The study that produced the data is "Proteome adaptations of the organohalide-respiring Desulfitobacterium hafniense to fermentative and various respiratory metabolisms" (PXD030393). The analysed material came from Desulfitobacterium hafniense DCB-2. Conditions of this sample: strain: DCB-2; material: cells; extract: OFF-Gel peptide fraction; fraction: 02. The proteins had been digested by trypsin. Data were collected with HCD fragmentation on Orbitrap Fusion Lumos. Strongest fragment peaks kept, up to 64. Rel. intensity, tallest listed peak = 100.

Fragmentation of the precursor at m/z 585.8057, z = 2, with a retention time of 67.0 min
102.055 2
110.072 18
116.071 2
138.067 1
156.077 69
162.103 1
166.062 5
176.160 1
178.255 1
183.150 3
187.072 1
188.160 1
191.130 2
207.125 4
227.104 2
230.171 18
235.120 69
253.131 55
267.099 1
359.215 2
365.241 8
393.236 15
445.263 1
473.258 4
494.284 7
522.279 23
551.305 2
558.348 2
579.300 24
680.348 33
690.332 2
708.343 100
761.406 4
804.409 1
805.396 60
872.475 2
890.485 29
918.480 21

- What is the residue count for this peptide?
  It has 8 residues.

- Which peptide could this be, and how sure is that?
  1. [+229.1629]-YEGEPIPH (high)

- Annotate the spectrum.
  y1 (156.077) | y2 (253.131) | b1 (393.236) | b2 (522.279) | b3 (579.300) | b4 (708.343) | b5 (805.396) | b6 (918.480) | y1-H2O (138.067) | y2-H2O (235.120) | b4-H2O (690.332) | a1 (365.241) | a2 (494.284) | a3 (551.305) | a4 (680.348) | a6 (890.485) | int EG (187.072) | int EP (227.104) | imm(E) (102.055) | imm(H) (110.072) | intact tag (230.171)